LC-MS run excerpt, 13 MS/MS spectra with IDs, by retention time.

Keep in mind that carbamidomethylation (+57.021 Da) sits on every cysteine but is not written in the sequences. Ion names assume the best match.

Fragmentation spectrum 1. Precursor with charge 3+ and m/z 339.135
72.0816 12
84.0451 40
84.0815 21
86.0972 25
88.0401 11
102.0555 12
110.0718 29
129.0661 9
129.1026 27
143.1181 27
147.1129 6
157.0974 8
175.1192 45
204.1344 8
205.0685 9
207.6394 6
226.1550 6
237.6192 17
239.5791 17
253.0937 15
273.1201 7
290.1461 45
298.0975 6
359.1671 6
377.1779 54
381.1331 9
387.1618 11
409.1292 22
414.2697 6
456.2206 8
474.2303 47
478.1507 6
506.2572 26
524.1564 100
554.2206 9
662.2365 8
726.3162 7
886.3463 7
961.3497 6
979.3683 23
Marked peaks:
175.1192	y1 +R
290.1461	y2 +D
377.1779	y3 +S
474.2303	y4 +P
237.6192	y4++
726.3162	y6 +HD
886.3463	y7 +C
273.1201	y2-NH3
359.1671	y3-H2O
456.2206	y4-H2O
409.1292	b3-H2O
205.0685	b3-H2O++
524.1564	b4-H2O
102.0555	a1
253.0937	internal HD
298.0975	internal CH
84.0451	imm. E-H2O
88.0401	imm. D
110.0718	imm. H
Possible identities:
1) ECHDPSDR 99%
Elemental formula: C38H58N14O17S | Calculated mass: 1014.3825 Da | Stretches of unproven order: H3-D4

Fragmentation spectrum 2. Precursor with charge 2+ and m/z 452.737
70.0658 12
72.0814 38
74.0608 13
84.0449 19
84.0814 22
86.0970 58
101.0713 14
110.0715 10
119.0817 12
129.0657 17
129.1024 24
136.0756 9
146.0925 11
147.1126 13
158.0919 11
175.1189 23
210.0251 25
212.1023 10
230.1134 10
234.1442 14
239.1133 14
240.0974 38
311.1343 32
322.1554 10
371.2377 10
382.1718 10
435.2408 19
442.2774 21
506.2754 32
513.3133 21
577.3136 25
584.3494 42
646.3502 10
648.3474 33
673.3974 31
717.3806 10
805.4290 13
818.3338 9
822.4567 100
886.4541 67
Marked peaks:
175.1189	y1 +R
322.1554	y2 +M(ox)
435.2408	y3 +I
506.2754	y4 +A
577.3136	y5 +A
648.3474	y6 +A
158.0919	y1-NH3
371.2377	y3-CH4SO
442.2774	y4-CH4SO
513.3133	y5-CH4SO
584.3494	y6-CH4SO
239.1133	b2-H2O
240.0974	b2-NH3
311.1343	b3-NH3
382.1718	b4-NH3
101.0713	a1
84.0449	imm. Q-NH3
86.0970	imm. L/I
Possible identities:
1) QQAAAIM(ox)R 98%
Elemental formula: C36H65N13O12S | Calculated mass: 903.4596 Da | Stretches of unproven order: none

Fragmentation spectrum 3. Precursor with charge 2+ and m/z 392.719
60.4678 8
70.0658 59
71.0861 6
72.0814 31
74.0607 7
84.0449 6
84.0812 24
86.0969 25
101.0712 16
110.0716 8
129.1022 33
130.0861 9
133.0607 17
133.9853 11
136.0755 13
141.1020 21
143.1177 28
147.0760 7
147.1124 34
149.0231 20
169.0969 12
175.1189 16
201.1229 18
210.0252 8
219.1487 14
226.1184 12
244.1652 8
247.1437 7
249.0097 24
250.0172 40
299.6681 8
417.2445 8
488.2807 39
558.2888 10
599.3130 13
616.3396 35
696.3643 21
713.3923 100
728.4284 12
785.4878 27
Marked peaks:
175.1189	y1 +R
417.2445	y3 +LE
488.2807	y4 +A
616.3396	y5 +Q
713.3923	y6 +P
169.0969	b2 +AP
599.3130	y5-NH3
299.6681	y5-H2O++
696.3643	y6-NH3
141.1020	a2
226.1184	internal PQ
70.0658	imm. P
84.0449	imm. E-H2O
86.0969	imm. L/I
101.0712	imm. Q
Possible identities:
1) APQALER 99%
Elemental formula: C33H57N11O11 | Calculated mass: 783.4239 Da | Stretches of unproven order: L5-E6

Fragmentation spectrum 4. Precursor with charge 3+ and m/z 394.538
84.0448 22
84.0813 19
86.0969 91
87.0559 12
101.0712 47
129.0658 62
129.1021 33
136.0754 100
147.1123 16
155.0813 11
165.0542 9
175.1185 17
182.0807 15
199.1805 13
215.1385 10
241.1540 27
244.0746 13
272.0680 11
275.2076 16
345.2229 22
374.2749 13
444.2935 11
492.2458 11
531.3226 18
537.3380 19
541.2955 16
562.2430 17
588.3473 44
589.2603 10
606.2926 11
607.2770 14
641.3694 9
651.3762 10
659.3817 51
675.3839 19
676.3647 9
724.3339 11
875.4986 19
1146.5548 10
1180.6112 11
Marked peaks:
147.1123	y1 +K
275.2076	y2 +K
374.2749	y3 +V
537.3380	y4 +Y
651.3762	y5 +N
129.1021	y1-H2O
875.4986	y7-H2O
272.0680	b2-NH3
101.0712	a1
84.0448	imm. E-H2O
84.0813	imm. K-NH3
86.0969	imm. L/I
87.0559	imm. N
136.0754	imm. Y
Possible identities:
1) QCEINYVKK 99%
Elemental formula: C51H84N14O16S | Calculated mass: 1180.5910 Da | Stretches of unproven order: Q1-I4
Probable second peptide in the scan: GAAGSVGLR (2+), giving b2 129.0658, y1 175.1185, y3 345.2229, y4 444.2935, y5 531.3226, y6 588.3473, y7 659.3817

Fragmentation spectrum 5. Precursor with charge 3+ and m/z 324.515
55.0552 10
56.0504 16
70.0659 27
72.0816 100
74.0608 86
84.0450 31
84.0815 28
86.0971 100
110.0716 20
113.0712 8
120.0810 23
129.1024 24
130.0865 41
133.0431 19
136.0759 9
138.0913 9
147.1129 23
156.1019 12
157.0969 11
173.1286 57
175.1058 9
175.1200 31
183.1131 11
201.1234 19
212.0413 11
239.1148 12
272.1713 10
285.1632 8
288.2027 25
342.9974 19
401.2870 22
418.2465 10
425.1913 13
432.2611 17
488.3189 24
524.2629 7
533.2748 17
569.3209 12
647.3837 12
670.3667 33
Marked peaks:
147.1129	y1 +K
74.0608	y1++
432.2611	y3 +WV
569.3209	y4 +H
285.1632	y4++
670.3667	y5 +T
129.1024	y1-H2O
130.0865	y1-NH3
175.1058	a2
425.1913	internal THW
524.2629	internal VTHW
72.0816	imm. V
84.0815	imm. K-NH3
110.0716	imm. H
Possible identities:
1) TTVTHWVK 98%
Elemental formula: C45H70N12O12 | Calculated mass: 970.5236 Da | Stretches of unproven order: T1-V3, W6-V7

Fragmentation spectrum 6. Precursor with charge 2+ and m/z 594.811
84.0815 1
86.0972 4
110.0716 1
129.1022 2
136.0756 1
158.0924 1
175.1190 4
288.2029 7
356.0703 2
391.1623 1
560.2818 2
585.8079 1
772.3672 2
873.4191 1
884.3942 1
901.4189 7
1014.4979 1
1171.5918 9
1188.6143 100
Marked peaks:
175.1190	y1 +R
288.2029	y2 +L
901.4189	b7
1014.4979	b8 +L
158.0924	y1-NH3
884.3942	b7-NH3
873.4191	a7
585.8079	p-H2O++
1188.6143	p
86.0972	imm. L/I
Possible identities:
1) RMQLNEELR 90%
Elemental formula: C48H85N17O16S | Calculated mass: 1187.6081 Da | Stretches of unproven order: R1-E7

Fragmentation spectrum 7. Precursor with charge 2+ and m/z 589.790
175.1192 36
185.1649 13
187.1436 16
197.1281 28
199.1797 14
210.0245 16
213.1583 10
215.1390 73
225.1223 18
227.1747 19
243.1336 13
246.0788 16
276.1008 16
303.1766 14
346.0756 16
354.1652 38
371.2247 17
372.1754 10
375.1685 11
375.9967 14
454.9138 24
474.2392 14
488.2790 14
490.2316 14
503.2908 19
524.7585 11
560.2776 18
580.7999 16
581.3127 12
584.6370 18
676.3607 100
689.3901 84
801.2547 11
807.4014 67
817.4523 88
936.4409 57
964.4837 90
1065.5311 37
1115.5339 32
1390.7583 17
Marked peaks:
175.1192	y1 +R
488.2790	y4 +EIA
676.3607	y6 +ST
807.4014	y7 +M
936.4409	y8 +E
243.1336	b2 +EL
372.1754	b3 +E
225.1223	b2-H2O
354.1652	b3-H2O
215.1390	a2
Possible identities:
1) ELEMSTEIAR 99%
Elemental formula: C48H83N13O19S | Calculated mass: 1177.5649 Da | Stretches of unproven order: E1-L2, S5-T6, E7-A9

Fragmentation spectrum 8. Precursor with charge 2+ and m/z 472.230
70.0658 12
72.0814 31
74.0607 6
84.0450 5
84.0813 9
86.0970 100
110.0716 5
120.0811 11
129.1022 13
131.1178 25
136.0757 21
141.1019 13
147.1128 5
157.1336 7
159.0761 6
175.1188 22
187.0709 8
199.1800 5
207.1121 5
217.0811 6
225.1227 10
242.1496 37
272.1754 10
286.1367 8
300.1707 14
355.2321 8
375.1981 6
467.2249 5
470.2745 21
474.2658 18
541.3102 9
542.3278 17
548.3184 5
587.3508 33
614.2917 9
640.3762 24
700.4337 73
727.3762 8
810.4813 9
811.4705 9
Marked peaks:
175.1188	y1 +R
467.2249	y3 +YE
614.2917	y4 +F
727.3762	y5 +L
217.0811	b2 +TD
74.0607	a1
84.0450	imm. E-H2O
86.0970	imm. L/I
120.0811	imm. F
136.0757	imm. Y
Possible identities:
1) TDLFYER 95%
Elemental formula: C43H62N10O14 | Calculated mass: 942.4447 Da | Stretches of unproven order: T1-D2, Y5-E6

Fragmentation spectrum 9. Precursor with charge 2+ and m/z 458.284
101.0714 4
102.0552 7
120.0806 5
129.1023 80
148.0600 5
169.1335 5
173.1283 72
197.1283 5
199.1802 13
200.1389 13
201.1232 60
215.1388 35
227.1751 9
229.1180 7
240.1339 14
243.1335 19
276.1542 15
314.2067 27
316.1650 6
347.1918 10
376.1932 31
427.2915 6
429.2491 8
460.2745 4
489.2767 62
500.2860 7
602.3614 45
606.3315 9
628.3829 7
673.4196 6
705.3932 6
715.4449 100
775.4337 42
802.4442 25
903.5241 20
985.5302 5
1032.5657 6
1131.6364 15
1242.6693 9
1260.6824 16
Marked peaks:
376.1932	y4
489.2767	y5 +L
602.3614	y6 +I
715.4449	y7 +L
201.1232	b2 +TV
314.2067	b3 +L
427.2915	b4 +I
173.1283	a2
199.1802	internal LI-CO
227.1751	internal LI
Possible identities:
1) TVLILGGSR 99%
Elemental formula: C40H74N12O12 | Calculated mass: 914.5549 Da | Stretches of unproven order: T1-V2, G6-R9

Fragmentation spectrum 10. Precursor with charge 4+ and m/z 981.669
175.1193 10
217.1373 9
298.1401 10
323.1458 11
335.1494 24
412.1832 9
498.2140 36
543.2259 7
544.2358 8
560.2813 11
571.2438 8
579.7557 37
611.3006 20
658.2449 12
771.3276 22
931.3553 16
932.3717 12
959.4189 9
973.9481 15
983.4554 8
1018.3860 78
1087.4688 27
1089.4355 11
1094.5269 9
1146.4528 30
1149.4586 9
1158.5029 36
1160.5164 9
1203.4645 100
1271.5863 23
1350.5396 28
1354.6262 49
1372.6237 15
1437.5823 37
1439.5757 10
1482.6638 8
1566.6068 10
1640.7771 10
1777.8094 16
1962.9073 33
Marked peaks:
175.1193	y1 +R
335.1494	y2 +C
498.2140	y3 +Y
611.3006	y4 +L
771.3276	y5 +C
931.3553	y6 +C
1018.3860	y7 +S
1089.4355	y8 +A
1146.4528	y9 +G
1203.4645	y10 +G
1350.5396	y11 +F
1437.5823	y12 +S
1566.6068	y13 +E
959.4189	b9
1087.4688	b10 +Q
544.2358	b10++
1158.5029	b11 +A
579.7557	b11++
1271.5863	b12 +I
1372.6237	b13 +T
571.2438	b11-NH3++
1354.6262	b13-H2O
983.4554	b19-H2O++
217.1373	a2
298.1401	internal PEA
412.1832	internal PEAN
543.2259	internal PEANM
Possible identities:
1) MLCTHTGTGQAITVTPEANMDQESFGGASCCLYCR 99%
Elemental formula: C159H251N47O57S6 | Calculated mass: 3922.6511 Da | Stretches of unproven order: M1-G9, V14-Q22

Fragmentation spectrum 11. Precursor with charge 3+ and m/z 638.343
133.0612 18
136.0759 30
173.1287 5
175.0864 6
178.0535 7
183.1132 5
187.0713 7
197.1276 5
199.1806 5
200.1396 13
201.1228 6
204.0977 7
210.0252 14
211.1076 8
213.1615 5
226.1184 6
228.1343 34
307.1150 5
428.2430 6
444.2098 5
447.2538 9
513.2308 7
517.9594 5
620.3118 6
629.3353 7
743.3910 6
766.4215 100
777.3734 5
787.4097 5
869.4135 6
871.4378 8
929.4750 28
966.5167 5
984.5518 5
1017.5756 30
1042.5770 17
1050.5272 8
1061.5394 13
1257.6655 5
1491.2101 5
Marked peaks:
766.4215	y7
929.4750	y8 +Y
1042.5770	y9 +L
1257.6655	y11 +SQ
629.3353	y11++
228.1343	b2 +LN
428.2430	b4 +LS
743.3910	b7 +LDS
871.4378	b8 +Q
984.5518	b9 +L
211.1076	b2-NH3
966.5167	b9-H2O
200.1396	a2
173.1287	internal LS-CO
183.1132	internal LS-H2O
201.1228	internal LS
226.1184	internal PQ
444.2098	internal LDSQ
620.3118	internal PQISGH
136.0759	imm. Y
Possible identities:
1) LNLSLDSQLYPQISGHK 90%
Elemental formula: C85H137N23O27 | Calculated mass: 1912.0054 Da | Stretches of unproven order: L1-N2, L3-S4, L5-D6, P11-K17

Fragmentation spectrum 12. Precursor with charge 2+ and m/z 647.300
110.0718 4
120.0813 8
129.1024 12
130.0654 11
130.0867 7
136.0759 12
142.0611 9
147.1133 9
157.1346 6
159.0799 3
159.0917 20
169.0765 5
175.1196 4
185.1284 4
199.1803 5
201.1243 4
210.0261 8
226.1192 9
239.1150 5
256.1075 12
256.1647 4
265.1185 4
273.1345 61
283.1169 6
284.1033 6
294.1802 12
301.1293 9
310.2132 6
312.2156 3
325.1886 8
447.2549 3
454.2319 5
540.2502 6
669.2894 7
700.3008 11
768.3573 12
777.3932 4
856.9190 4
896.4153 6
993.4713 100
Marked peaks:
147.1133	y1 +K
294.1802	y2 +F
540.2502	y4 +MD
669.2894	y5 +E
768.3573	y6 +V
896.4153	y7 +Q
993.4713	y8 +P
301.1293	b2 +NW
129.1024	y1-H2O
130.0867	y1-NH3
283.1169	b2-H2O
284.1033	b2-NH3
273.1345	a2
226.1192	internal PQ
325.1886	internal PQV
454.2319	internal PQVE
700.3008	internal PQVEMD
120.0813	imm. F
159.0917	imm. W
Possible identities:
1) NWPQVEMDFK 99%
Elemental formula: C59H84N14O17S | Calculated mass: 1292.5860 Da | Stretches of unproven order: N1-W2, M7-D8

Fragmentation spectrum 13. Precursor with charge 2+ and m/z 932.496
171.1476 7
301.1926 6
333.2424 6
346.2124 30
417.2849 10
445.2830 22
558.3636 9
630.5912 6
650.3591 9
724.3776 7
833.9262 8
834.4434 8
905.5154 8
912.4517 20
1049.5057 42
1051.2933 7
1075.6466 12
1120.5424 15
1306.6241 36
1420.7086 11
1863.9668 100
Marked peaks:
912.4517	y8
1049.5057	y9 +H
1120.5424	y10 +A
1306.6241	y11 +W
346.2124	b3 +VVF
445.2830	b4 +V
558.3636	b5 +L
171.1476	a2
417.2849	a4
Possible identities:
1) VVFVLWAHGFELTSMK 90%
Elemental formula: C90H134N20O21S | Calculated mass: 1862.9753 Da | Stretches of unproven order: V1-F3, G9-K16

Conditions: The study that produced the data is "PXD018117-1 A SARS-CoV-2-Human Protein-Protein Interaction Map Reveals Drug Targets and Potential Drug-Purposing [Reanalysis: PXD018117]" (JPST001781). The peptides come from proteins digested with trypsin. Mass spectrometer used: Q Exactive Plus.